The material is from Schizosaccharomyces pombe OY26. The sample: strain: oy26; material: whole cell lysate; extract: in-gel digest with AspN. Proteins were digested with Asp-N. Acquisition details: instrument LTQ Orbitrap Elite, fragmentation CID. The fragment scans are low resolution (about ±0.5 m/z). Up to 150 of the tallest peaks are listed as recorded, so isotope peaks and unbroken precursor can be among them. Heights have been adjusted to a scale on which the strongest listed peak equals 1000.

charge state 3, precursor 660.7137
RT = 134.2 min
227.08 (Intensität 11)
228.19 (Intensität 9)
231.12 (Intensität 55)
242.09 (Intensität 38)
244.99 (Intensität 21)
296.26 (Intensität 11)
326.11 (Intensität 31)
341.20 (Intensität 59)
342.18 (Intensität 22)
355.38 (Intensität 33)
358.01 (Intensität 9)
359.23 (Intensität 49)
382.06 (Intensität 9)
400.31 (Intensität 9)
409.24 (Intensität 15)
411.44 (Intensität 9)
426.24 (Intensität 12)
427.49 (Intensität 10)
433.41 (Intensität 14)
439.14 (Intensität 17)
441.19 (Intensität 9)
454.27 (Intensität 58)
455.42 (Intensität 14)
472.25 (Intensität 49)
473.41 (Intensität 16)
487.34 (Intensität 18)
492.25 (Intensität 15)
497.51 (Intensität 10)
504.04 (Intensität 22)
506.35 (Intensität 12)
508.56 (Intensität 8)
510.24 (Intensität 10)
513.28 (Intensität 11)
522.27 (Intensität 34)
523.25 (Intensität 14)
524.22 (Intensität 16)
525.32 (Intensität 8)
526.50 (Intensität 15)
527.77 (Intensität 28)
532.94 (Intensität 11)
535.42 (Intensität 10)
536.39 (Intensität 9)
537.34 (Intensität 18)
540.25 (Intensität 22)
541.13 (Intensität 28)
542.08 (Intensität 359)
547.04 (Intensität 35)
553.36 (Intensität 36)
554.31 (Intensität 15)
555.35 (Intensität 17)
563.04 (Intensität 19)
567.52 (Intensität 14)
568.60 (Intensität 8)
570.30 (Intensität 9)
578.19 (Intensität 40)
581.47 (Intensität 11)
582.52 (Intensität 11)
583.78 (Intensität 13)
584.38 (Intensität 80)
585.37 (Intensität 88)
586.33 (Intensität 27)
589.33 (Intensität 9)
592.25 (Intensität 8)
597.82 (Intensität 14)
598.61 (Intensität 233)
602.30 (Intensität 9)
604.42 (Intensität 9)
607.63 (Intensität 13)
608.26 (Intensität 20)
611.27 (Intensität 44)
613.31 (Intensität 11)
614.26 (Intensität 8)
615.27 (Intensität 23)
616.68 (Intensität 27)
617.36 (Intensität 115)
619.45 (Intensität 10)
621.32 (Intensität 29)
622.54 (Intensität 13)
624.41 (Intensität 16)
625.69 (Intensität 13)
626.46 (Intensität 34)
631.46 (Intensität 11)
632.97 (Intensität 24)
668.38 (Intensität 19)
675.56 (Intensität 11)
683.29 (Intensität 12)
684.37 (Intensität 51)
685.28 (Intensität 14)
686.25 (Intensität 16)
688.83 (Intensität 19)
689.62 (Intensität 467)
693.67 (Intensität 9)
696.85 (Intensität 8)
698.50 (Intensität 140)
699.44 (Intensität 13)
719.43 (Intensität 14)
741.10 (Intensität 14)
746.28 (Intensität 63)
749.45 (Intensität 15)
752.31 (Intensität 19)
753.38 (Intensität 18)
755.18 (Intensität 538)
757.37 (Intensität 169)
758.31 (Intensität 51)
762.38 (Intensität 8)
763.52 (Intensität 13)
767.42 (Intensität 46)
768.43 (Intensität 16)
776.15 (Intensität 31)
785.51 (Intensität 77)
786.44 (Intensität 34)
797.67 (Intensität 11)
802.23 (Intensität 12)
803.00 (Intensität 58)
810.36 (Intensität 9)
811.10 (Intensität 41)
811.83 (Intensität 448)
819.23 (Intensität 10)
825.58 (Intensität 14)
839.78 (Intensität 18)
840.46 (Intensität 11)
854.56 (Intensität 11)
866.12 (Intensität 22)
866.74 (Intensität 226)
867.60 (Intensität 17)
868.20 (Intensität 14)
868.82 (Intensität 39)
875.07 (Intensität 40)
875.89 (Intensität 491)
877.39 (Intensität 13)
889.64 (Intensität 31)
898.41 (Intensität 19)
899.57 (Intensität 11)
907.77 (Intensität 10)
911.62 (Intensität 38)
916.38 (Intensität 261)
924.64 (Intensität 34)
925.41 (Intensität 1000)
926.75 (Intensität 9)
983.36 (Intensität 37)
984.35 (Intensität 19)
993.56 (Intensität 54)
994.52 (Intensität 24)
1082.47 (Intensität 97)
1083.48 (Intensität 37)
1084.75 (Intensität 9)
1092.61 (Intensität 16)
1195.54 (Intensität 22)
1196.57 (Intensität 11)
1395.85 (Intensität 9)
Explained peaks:
  231.12 y2
  244.99 b2
  341.20 y3-18
  359.23 y3
  454.27 y4-18
  455.42 y4-18 M+1
  472.25 y4
  473.41 y4 M+1
  542.08 b10^2
  585.37 y5
  586.33 y5 M+1
  598.61 b11^2
  615.27 b5
  684.37 y6
  685.28 y6 M+1
  689.62 b13-18^2
  698.50 b13^2
  755.18 b14^2
  757.37 b7
  758.31 b7 M+1
  767.42 y7-18
  768.43 y7-18 M+1
  785.51 y7
  786.44 y7 M+1
  811.83 y15^2 or b15^2
  866.74 b16-18^2 or b16-17^2
  875.89 b16^2
  916.38 b17-18^2 or b17-17^2
  925.41 b17^2
  983.36 b9
  984.35 b9 M+1
  1082.47 b10
  1083.48 b10 M+1
  1195.54 b11
  1196.57 b11 M+1
Interpretation: DEIEKAAPEVLTVLLQVL
How sure: firm
Formula: C90H154N20O29; Bonds covered: 12 of 17; Protein's organism: Schizosaccharomyces pombe; Precursor neutral mass: 1979.119 Da; Order not shown by the fragments: D1-E2, I3-K5, P8-E9